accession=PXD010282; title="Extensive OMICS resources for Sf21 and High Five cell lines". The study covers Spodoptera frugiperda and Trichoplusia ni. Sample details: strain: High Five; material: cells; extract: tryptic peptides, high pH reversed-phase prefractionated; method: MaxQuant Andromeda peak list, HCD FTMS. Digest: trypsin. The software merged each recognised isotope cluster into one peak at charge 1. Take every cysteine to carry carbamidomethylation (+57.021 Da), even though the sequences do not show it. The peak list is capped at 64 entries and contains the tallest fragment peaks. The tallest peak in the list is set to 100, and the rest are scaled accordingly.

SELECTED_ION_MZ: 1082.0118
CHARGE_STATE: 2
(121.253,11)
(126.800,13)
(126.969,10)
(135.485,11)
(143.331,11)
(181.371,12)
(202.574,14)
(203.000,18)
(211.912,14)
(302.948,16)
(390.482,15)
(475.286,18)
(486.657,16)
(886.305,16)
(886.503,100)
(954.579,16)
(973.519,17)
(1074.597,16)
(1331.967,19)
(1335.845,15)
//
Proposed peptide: SESQANEQSQTSPSNITNLK, weak, 60%
Precursor neutral mass: 2162.009 Da
Fragment ions:
475.286 y4
886.503 y8
973.519 y9
1074.597 y10